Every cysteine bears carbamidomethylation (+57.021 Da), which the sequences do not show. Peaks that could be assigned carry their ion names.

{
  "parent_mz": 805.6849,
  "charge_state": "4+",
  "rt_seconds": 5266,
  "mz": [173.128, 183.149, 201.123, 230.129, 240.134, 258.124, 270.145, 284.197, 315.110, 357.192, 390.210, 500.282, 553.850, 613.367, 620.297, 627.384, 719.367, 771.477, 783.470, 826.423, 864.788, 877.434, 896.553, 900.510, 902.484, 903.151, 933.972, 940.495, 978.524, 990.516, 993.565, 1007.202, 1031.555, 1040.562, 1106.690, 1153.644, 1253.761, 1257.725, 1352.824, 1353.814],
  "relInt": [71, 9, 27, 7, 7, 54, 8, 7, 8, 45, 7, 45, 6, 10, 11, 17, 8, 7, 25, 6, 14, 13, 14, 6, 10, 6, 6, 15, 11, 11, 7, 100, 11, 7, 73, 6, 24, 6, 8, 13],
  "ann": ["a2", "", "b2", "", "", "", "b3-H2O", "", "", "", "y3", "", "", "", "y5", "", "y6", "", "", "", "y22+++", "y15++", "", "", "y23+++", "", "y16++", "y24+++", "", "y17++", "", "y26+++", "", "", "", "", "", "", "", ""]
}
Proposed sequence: TVSLNIVERVELISANFIRCSVVTETNR
Match confidence: fairly confident
Modifications: only the fixed ones
Molecular formula: C138H235N41O45S
Monoisotopic mass: 3218.7081 Da
Precursor error: +0.7 ppm
Explained intensity: 40%
Backbone bonds with an ion: 10 of 27
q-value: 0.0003
Probable second peptide in the scan: IGLFGGAGVGKTVLIMELINNVAK, 3+, precursor 805.47. Ions: b3 284.197, y8 900.510, y9 1031.555, y11 1257.725

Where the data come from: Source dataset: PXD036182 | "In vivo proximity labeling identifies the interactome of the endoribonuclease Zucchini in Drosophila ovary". Taxonomy: Drosophila melanogaster. The sample: material: ovary; extract: streptavidin-enriched biotinylated peptides. The proteins had been digested by trypsin. The spectra come from Orbitrap Eclipse, and fragmentation was by HCD.